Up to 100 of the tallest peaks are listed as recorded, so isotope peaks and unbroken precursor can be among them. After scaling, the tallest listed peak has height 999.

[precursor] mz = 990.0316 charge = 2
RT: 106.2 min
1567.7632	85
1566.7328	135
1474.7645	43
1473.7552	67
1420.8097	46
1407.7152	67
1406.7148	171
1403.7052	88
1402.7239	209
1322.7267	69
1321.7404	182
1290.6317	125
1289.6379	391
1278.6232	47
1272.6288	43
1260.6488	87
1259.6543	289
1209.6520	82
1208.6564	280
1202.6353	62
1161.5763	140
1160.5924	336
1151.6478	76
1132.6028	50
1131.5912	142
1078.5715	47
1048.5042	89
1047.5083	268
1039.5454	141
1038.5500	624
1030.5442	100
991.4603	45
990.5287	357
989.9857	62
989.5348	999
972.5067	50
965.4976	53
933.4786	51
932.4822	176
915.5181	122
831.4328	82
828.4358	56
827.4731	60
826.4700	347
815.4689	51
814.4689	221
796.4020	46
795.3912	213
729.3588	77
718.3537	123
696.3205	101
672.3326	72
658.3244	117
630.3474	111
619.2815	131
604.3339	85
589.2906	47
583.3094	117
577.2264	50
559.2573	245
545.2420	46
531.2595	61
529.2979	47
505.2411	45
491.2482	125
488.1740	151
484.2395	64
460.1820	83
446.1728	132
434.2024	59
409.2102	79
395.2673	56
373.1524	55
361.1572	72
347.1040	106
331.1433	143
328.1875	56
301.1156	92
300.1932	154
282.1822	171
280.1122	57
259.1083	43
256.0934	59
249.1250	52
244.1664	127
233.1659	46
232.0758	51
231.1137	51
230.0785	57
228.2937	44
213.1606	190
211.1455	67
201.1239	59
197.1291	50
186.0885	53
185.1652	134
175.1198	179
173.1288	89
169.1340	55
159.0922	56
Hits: {"VLDC[Carbamidomethyl]AVLGIPDPVTGEVPK": 0.99}
PTMs: carbamidomethylation on C4; Calculated monoisotopic mass: 1978.0445 Da; Mass error: +2.1 ppm; Share of listed intensity explained: 24%; Bonds covered: 10 of 18; Precursor neutral mass: 1978.049 Da; Order not fixed by the main ion series: V1-L2, C4-A5, I9-D11, P12-V13, G15-V17, P18-K19
Fragment assignments: a2 at 185.1652; b2 at 213.1606; y2 at 244.1664; a3 at 300.1932; b3 at 328.1875; internal-C[Carbamidomethyl]AV at 331.1433; internal-DC[Carbamidomethyl]A at 347.1040; internal-PDPV at 409.2102; internal-DC[Carbamidomethyl]AV at 446.1728; internal-PVTGE at 484.2395; y5 at 529.2979; a5 at 531.2595; b5 at 559.2573; internal-PVTGEV at 583.3094; y6 at 630.3474; b6 at 658.3244; y8 at 826.4700; y8 iso1 at 827.4731; b8 at 828.4358; y12 at 1208.6564; y12 iso1 at 1209.6520; y13 at 1321.7404; y14 at 1420.8097
Likely also present: EFNDALELDTIVNASGDR (2+, m/z 989.97): y1 at 175.1198; y4 at 434.2024; y5 at 505.2411; b5 at 577.2264; y6 at 619.2815; y7 at 718.3537; y8 at 831.4328; y9 at 932.4822; y10 at 1047.5083; y11 at 1160.5924; y12 at 1289.6379; y13 at 1402.7239; y14 at 1473.7552

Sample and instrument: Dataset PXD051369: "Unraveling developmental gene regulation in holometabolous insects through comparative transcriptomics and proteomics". The sample was taken from Bombyx mori. Recorded for this sample: material: whole animal; time: pupa, day 3 post-pupation; stage: pupa. The peptides come from proteins digested with trypsin. Instrument: Orbitrap Exploris 480 (fragmentation by HCD).